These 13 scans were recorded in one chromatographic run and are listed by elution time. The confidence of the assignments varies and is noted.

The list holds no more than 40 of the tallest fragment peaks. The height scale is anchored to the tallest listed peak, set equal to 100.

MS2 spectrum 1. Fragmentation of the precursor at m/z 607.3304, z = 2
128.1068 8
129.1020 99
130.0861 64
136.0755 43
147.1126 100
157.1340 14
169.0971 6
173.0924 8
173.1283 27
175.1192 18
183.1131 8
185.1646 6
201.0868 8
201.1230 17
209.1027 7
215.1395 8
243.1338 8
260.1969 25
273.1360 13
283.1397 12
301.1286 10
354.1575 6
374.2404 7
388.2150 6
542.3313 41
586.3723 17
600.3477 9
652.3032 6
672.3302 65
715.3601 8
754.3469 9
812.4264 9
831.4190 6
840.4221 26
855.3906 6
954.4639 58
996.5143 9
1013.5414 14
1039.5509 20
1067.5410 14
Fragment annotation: 129.1020 [y1-18]; 130.0861 [y1-17]; 147.1126 [y1]; 173.1283 [a2]; 183.1131 [b2-18]; 201.1230 [b2]; 260.1969 [y2]; 283.1397 [int NPA]; 954.4639 [b9]; 996.5143 [y9-17]; 1013.5414 [y9]; 1039.5509 [a10]; 1067.5410 [b10]
Peptide matches:
* VTAERNPADLK | moderate

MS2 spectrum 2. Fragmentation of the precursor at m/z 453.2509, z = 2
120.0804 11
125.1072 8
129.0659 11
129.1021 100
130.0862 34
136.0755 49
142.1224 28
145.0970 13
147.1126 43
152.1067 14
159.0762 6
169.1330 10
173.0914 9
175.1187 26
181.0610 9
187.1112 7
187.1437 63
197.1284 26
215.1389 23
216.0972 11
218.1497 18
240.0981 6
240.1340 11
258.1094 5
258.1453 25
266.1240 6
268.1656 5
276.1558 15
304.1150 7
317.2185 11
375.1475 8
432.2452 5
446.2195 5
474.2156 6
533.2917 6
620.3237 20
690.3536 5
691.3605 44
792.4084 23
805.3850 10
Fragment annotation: 129.1021 [y1-18]; 130.0862 [y1-17]; 145.0970 [int TA-28]; 147.1126 [y1]; 159.0762 [int AS]; 173.0914 [int TA]; 187.1437 [a2]; 197.1284 [b2-18]; 215.1389 [b2]; 258.1453 [y2-18]; 268.1656 [b3-18]; 276.1558 [y2]; 474.2156 [int SKEE]; 533.2917 [y4]; 620.3237 [y5]; 691.3605 [y6]; 792.4084 [y7]
Peptide matches:
* LTASKEEK | very high

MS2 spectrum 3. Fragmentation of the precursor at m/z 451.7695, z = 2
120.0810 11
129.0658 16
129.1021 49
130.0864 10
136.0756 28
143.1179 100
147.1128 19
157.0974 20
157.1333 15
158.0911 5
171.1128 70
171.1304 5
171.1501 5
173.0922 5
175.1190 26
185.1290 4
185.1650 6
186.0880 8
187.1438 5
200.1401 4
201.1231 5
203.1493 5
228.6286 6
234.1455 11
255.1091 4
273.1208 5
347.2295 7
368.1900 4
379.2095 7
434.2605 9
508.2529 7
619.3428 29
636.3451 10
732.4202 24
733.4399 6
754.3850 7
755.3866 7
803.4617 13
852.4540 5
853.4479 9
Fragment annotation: 129.1021 [y1-18]; 130.0864 [y1-17]; 143.1179 [a2]; 147.1128 [y1]; 157.1333 [int AL-28]; 158.0911 [int GQ-28]; 171.1128 [b2]; 185.1290 [int AL]; 186.0880 [int GQ]; 201.1231 [int SL]; 234.1455 [y2]; 255.1091 [int GQS-18]; 273.1208 [int GQS]; 347.2295 [y3]; 434.2605 [y4]; 619.3428 [y6]; 732.4202 [y7]; 803.4617 [y8]
Peptide matches:
* VALGQSLSK | very high

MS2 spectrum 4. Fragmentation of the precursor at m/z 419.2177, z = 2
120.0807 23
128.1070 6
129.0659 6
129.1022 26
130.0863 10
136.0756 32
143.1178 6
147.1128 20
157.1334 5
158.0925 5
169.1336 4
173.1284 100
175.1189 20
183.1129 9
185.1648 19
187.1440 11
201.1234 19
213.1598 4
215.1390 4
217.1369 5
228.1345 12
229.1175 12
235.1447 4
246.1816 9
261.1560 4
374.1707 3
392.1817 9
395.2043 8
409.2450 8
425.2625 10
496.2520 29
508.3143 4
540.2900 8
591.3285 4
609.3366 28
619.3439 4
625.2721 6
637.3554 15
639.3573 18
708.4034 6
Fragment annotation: 120.0807 [F immonium]; 129.1022 [y1-18]; 130.0863 [y1-17]; 147.1128 [y1]; 185.1648 [a2]; 213.1598 [b2]; 261.1560 [y2]; 625.2721 [y5]
Peptide matches:
* VLC(cam)GFNK | very low

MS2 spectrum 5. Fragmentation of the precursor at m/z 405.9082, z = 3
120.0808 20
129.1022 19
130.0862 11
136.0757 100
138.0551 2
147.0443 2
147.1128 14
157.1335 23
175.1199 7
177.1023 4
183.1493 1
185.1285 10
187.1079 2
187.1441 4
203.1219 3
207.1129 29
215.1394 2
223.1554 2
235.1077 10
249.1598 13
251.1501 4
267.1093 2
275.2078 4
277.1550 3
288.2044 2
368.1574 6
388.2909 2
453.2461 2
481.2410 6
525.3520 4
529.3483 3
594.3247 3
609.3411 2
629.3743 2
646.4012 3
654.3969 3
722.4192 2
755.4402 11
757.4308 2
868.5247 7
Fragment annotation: 129.1022 [y1-18]; 130.0862 [y1-17]; 136.0757 [Y immonium]; 147.1128 [y1]; 157.1335 [a2]; 185.1285 [b2]; 187.1441 [int LT-28]; 207.1129 [int AY-28]; 215.1394 [int LT]; 223.1554 [int HL-28]; 235.1077 [int AY]; 249.1598 [int YL-28]; 251.1501 [int HL]; 267.1093 [int EH]; 275.2078 [y2]; 277.1550 [int YL]; 368.1574 [int TEH]; 388.2909 [y3]; 481.2410 [int LTEH]; 525.3520 [y4]; 654.3969 [y5]; 755.4402 [y6]; 868.5247 [y7]
Peptide matches:
* IAYLTEHLKK | very high

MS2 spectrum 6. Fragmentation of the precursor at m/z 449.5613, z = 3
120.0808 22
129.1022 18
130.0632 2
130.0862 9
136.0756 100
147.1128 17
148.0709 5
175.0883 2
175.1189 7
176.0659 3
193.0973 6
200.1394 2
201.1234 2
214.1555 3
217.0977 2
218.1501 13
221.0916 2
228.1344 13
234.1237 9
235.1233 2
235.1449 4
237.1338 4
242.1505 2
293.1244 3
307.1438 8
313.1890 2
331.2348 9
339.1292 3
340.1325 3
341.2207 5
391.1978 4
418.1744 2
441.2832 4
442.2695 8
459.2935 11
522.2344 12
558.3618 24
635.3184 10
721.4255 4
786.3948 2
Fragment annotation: 120.0808 [F immonium]; 129.1022 [y1-18]; 130.0862 [y1-17]; 136.0756 [Y immonium]; 147.1128 [y1]; 786.3948 [y7]
Peptide matches:
* IYFHC(cam)AITGHK | low

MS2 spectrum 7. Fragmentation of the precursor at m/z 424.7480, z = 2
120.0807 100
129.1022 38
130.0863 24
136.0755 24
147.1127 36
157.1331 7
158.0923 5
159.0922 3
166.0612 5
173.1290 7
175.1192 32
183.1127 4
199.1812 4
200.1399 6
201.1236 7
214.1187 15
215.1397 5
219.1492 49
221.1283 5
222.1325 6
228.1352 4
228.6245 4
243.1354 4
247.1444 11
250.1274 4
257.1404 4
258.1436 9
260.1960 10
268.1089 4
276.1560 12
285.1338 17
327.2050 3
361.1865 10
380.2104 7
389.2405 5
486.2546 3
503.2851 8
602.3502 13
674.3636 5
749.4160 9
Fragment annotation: 120.0807 [F immonium]; 129.1022 [y1-18]; 130.0863 [y1-17]; 147.1127 [y1]; 200.1399 [int NI-28]; 214.1187 [int VN]; 215.1397 [int IE-28]; 219.1492 [a2]; 228.1352 [int NI]; 243.1354 [int IE]; 247.1444 [b2]; 258.1436 [y2-18]; 276.1560 [y2]; 327.2050 [int VNI]; 361.1865 [int FVN]; 389.2405 [y3]; 486.2546 [y4-17]; 503.2851 [y4]; 602.3502 [y5]; 749.4160 [y6]
Peptide matches:
* VFVNIEK | very high

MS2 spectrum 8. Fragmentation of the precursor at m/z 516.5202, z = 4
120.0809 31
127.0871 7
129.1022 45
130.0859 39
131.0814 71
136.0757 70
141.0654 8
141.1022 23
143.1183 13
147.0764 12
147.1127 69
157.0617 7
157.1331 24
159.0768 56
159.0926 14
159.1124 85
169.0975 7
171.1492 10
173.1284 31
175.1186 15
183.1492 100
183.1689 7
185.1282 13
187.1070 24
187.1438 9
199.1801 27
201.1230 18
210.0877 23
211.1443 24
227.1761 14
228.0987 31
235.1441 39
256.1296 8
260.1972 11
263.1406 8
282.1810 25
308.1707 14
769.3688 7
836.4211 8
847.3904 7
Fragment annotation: 129.1022 [y1-18]; 130.0859 [y1-17]; 131.0814 [a2]; 141.0654 [b2-18]; 147.1127 [y1]; 159.0768 [b2]; 228.0987 [b3-18]; 260.1972 [y2]; 282.1810 [int PIA]; 308.1707 [int AVH]; 836.4211 [y8]
Peptide matches:
* ASSVPIAVHLDHGGTMETIK | low

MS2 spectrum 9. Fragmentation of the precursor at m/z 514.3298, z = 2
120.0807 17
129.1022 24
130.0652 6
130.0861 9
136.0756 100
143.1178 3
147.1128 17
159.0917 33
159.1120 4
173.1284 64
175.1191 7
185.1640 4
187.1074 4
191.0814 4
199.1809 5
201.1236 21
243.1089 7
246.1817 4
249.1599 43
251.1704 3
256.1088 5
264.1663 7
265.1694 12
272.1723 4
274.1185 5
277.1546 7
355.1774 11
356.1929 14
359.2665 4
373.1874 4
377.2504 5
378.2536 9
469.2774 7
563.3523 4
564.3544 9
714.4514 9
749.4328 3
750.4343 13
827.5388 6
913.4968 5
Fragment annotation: 129.1022 [y1-18]; 130.0861 [y1-17]; 147.1128 [y1]; 173.1284 [a2]; 201.1236 [b2]; 246.1817 [y2]; 356.1929 [int INQ]; 359.2665 [y3]; 469.2774 [int LINQ]; 714.4514 [y6]; 827.5388 [y7]
Peptide matches:
* SLINQIIVK | high

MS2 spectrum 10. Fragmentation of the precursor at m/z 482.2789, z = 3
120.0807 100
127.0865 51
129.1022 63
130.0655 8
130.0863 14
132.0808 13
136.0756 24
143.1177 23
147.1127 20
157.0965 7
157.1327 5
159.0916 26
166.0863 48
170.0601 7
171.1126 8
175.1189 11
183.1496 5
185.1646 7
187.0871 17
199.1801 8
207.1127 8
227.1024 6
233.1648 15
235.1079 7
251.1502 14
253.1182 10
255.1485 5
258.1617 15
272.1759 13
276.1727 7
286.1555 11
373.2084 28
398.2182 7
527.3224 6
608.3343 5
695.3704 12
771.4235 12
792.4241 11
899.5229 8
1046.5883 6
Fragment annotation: 120.0807 [F immonium]; 129.1022 [y1-18]; 130.0863 [y1-17]; 147.1127 [y1]; 159.0916 [W immonium]; 258.1617 [a2]; 286.1555 [b2]; 373.2084 [y3]; 771.4235 [y7]; 899.5229 [y8]; 1046.5883 [y9]
Peptide matches:
* VWIFKGEVLPEK | high

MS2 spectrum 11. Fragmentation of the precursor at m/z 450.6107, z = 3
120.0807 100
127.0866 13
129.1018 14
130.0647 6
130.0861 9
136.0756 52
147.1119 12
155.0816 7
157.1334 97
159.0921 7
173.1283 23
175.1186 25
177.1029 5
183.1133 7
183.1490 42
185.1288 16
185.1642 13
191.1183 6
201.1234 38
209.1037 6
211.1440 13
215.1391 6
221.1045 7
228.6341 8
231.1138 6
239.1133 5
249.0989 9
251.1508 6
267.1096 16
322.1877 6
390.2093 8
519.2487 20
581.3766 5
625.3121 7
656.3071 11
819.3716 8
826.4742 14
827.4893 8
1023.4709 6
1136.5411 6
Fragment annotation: 129.1018 [y1-18]; 130.0861 [y1-17]; 147.1119 [y1]; 173.1283 [a2]; 183.1133 [b2-18]; 201.1234 [b2]; 581.3766 [b6]; 826.4742 [y8]
Peptide matches:
* ISLPIGSLALHTK | moderate

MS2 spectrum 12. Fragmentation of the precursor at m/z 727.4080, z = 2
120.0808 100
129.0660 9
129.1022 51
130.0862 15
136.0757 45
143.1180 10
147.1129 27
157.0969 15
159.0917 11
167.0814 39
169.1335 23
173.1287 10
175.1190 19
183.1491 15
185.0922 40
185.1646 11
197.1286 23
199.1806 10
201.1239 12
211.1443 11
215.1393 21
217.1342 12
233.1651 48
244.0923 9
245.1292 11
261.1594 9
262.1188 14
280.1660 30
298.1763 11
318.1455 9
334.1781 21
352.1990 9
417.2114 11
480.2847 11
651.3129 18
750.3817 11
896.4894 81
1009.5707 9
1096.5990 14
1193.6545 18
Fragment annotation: 120.0808 [F immonium]; 129.1022 [y1-18]; 130.0862 [y1-17]; 136.0757 [Y immonium]; 147.1129 [y1]; 157.0969 [int PS-28]; 167.0814 [int PS-18]; 173.1287 [int SL-28]; 183.1491 [int IP-28]; 185.0922 [int PS]; 201.1239 [int SL]; 211.1443 [int IP]; 233.1651 [a2]; 261.1594 [b2]; 280.1660 [int IPS-18]; 298.1763 [int IPS]; 318.1455 [int PGY]; 334.1781 [int VYA]; 417.2114 [int PGYV]; 480.2847 [y4]; 651.3129 [int PGYVYA]; 896.4894 [y8]; 1009.5707 [y9]; 1096.5990 [y10]; 1193.6545 [y11]
Peptide matches:
* FIPSLPGYVYAVK | very high

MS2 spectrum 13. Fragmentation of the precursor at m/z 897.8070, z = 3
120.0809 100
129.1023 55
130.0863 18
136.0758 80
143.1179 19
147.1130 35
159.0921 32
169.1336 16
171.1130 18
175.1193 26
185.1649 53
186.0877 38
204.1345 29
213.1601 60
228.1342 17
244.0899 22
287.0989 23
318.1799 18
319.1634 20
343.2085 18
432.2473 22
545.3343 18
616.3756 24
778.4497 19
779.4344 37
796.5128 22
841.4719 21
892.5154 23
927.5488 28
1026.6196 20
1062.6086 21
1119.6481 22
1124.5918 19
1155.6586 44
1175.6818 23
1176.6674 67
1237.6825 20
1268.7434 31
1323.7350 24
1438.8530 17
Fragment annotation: 120.0809 [F immonium]; 129.1023 [y1-18]; 130.0863 [y1-17]; 136.0758 [Y immonium]; 147.1130 [y1]; 159.0921 [W immonium]; 185.1649 [a2]; 213.1601 [b2]; 228.1342 [int LGG]; 841.4719 [y17^2]; 1124.5918 [y12]; 1237.6825 [y13]
Peptide matches:
* VLMFGWEFPPHILGGLGTASYGLTK | low

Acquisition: Proteolysis was carried out with trypsin. How were the spectra acquired? On Q Exactive HF, using HCD.